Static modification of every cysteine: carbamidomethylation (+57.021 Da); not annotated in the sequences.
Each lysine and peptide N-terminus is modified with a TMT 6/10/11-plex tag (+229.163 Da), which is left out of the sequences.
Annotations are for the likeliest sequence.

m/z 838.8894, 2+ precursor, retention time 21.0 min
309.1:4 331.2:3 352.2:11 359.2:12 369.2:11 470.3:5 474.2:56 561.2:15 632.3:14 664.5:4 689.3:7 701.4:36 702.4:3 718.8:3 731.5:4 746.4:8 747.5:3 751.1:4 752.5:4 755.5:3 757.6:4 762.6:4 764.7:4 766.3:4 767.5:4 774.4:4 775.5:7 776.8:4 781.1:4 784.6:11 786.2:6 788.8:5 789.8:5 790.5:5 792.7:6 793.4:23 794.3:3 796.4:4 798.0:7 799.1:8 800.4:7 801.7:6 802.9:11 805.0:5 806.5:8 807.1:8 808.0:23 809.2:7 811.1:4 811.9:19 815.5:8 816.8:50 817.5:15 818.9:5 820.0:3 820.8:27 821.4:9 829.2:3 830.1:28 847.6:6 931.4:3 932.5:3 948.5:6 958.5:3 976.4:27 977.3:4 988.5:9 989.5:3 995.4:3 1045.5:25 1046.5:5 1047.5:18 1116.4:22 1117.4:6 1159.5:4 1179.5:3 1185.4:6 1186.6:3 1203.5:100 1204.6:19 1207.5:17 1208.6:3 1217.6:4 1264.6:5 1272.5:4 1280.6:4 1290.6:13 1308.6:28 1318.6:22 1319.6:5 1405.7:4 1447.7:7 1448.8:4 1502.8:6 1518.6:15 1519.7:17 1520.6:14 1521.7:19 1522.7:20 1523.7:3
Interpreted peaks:
y3: 369.2
y4: 470.3
y6: 701.4
y8: 931.4
y9: 988.5
y10: 1045.5
y11: 1116.4
y12: 1203.5
y13: 1318.6
b1: 359.2
b2: 474.2
b3: 561.2
b4: 632.3
b5: 689.3
b6: 746.4
b8: 976.4
b9: 1047.5
b10: 1207.5
b11: 1308.6
b12: 1405.7
b13: 1502.8
y3-NH3: 352.2
y12-H2O: 1185.4
b8-H2O: 958.5
b11-H2O: 1290.6
a1: 331.2
a8: 948.5
a10: 1179.5
precursor-H2O^2: 830.1
y6 13C: 702.4
b6 13C: 747.5
b8 13C: 977.3
y9 13C: 989.5
y10 13C: 1046.5
y11 13C: 1117.4
y12 13C: 1204.6
b10 13C: 1208.6
y13 13C: 1319.6
Plausible peptides:
#1 EDSAGGTEACTPPR | 99%
Theoretical neutral mass: 1675.7675 Da
Precursor error: -1.9 ppm
Explained intensity: 53%
Backbone bonds with an ion: 12 of 13
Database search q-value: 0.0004
Source protein: Microtubule-associated serine/threonine-protein kinase 1 (Mast1, Q9R1L5)
Protein positions: 1361-1374
Measured neutral mass: 1675.764 Da

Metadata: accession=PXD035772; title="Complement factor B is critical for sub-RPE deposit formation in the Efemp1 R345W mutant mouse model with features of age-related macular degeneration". Organism(s): Mus musculus. Protein cleavage by trypsin. Acquisition: CID on Orbitrap Fusion Lumos. Expect fragment mass errors of up to 0.5 m/z.